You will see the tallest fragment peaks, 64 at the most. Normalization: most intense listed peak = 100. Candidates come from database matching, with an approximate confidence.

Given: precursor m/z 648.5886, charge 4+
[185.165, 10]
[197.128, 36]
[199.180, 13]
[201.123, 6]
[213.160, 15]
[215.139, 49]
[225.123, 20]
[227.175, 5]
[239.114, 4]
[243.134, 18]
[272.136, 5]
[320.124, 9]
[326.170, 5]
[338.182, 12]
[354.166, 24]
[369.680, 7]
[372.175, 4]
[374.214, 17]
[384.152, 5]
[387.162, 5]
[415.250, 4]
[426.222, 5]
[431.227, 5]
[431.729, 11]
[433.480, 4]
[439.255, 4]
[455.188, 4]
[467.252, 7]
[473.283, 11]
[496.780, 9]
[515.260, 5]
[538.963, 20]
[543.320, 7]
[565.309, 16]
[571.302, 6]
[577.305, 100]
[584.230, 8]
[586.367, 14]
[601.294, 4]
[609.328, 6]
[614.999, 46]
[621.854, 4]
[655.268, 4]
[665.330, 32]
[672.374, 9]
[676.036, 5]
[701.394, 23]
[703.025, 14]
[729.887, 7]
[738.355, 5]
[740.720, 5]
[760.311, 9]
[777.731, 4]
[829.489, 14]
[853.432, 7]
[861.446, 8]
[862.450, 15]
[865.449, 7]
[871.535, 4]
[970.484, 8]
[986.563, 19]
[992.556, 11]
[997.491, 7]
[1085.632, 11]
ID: ELELLC(+47.98)LDRDTLHYKDLVAQR
Estimated confidence: strong
PTMs: trioxidation on C6 | Elemental formula: C111H183N31O38S | Calculated monoisotopic mass: 2590.3061 Da | Explained intensity: 69% | Backbone bonds with an ion: 17 of 20 | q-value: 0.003 | Precursor neutral mass: 2590.325 Da | Order not shown by the fragments: E1-L2, A19-R21
Annotated peaks:
ion	m/z
internal LV-28	185.165
internal LL-28	199.180
internal LV	213.160
a2	215.139
b2-18	225.123
internal LL	227.175
b2	243.134
internal DR	272.136
b3-18	354.166
b3	372.175
y3	374.214
internal DRD	387.162
y7^2	415.250
b4-18	467.252
y4	473.283
y8^2	496.780
internal TLHY	515.260
y13^3	538.963
y9^2	565.309
y14^3	577.305
y5	586.367
y15^3	614.999
y10^2	621.854
y16^3	665.330
y11^2	672.374
y6	701.394
y17^3	703.025
y12^2	729.887
y18^3	740.720
y7	829.489
y14^2	865.449
y8	992.556
y16^2	997.491

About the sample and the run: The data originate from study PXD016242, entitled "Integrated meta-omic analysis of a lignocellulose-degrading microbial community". Protease for the digest: trypsin. Tandem mass spectra were obtained on Q Exactive by means of HCD fragmentation.